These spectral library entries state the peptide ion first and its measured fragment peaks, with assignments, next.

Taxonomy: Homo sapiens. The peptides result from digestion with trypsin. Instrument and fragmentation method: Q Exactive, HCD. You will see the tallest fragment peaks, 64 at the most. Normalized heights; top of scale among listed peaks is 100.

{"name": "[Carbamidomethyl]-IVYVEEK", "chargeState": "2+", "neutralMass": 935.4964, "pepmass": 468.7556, "mz_array": [100.112,101.071,102.055,110.071,113.071,116.071,120.081,127.087,129.066,129.102,130.086,133.086,136.076,143.118,147.076,147.113,156.077,161.128,166.086,168.139,169.170,175.118,177.112,185.092,197.128,197.164,201.123,212.102,221.138,225.159,226.156,229.118,232.165,233.166,235.144,240.098,240.134,242.186,244.130,254.149,258.144,259.092,263.139,270.181,276.071,276.155,283.174,303.203,327.200,371.227,387.189,388.255,392.179,405.198,417.246,504.267,521.224,530.328,619.327,667.330,677.399,766.397,767.391,778.405], "intensity_array": [3,2,6,3,2,2,13,3,8,16,7,17,10,100,2,8,2,3,2,1,5,2,9,5,2,8,2,2,2,3,2,3,2,3,8,6,3,30,2,2,10,2,9,5,4,10,2,2,2,30,11,2,4,7,6,5,2,3,2,24,5,9,3,2], "ion": ["","","immonium E","","","","","","","y1-H2O","y1-NH3","","immonium Y","a1","","y1","","","","","","","","","","","int. VE-CO","","","","","int. VE","","","int. VY-CO","","","a2","","","y2-H2O","int. EE","int. VY","b2","","y2","","","","","y3-H2O","","int. YVE","y3","","y4","int. YVEE","","","y5","","y6","",""]}
Conf.: 90%

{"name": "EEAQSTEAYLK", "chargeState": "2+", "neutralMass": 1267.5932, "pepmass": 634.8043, "mz_array": [101.071,102.055,110.071,113.071,120.081,129.066,129.102,130.050,130.086,132.102,136.076,143.118,147.113,155.081,159.113,167.081,177.103,183.076,185.092,187.108,195.076,200.103,201.124,203.102,204.134,209.092,213.087,219.135,231.098,240.134,241.082,242.186,244.130,258.145,259.092,260.196,270.145,283.140,284.124,312.120,318.129,329.146,343.233,399.188,423.260,427.741,430.230,431.219,494.305,511.606,512.248,562.218,562.711,571.222,613.764,623.338,626.261,626.755,724.389,811.419,854.466,922.454,939.472,1010.513], "intensity_array": [36,31,32,12,21,17,83,11,42,12,25,67,78,14,27,14,11,15,13,33,29,41,15,13,16,15,43,23,100,11,39,28,11,15,36,26,18,15,17,34,23,14,19,13,18,33,14,11,16,13,15,16,11,20,14,12,20,37,28,63,12,22,14,30], "ion": ["immonium Q","a1","","","","","y1-H2O","","y1-NH3","","immonium Y","","y1","","","","","","","","","","","","","","","","a2","","b2-H2O","y2-H2O","","","b2","y2","","","","b3-H2O","int. STE","int. EAQ","","","y3","","","","","","","","","","","y5","","","y6","y7","","y8-NH3","y8","y9"]}
Conf.: 99%

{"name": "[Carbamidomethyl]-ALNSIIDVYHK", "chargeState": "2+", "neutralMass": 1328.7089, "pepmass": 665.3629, "mz_array": [101.071,110.071,120.080,129.102,130.086,136.076,147.113,156.077,157.134,169.133,174.087,197.129,202.082,211.144,214.155,228.134,242.150,244.129,266.161,272.106,284.171,297.155,301.129,310.212,311.171,315.166,324.227,356.193,380.194,395.302,400.198,423.296,425.214,429.227,443.224,447.235,511.292,528.309,538.299,543.278,546.303,605.235,628.309,642.345,661.330,761.429,774.414,784.412,887.498,942.467,960.473,974.529,1059.586,1070.560,1071.549,1088.573,1201.660,1212.621], "intensity_array": [38,8,1,3,2,1,4,3,1,7,1,2,4,2,100,2,22,10,7,1,14,3,5,3,3,4,3,8,1,3,1,4,7,2,5,10,1,1,3,1,6,1,2,1,8,1,14,1,5,2,1,9,1,3,5,25,2,1], "ion": ["a1","immonium H","","y1-H2O","y1-NH3","immonium Y","y1","","","","int. NS-CO","","int. NS","","a2","int. LN","b2","","y2-H2O","","y2","int. LNS-H2O","int. YH","","","int. LNS","","b3","","","int. VYH","","b4-H2O","y3-H2O","b4","y3","","","b5-H2O","","y4","","","","y5","","y6","b7","y7","","","y8","","y9-H2O","y9-NH3","y9","y10",""]}
Conf.: 85%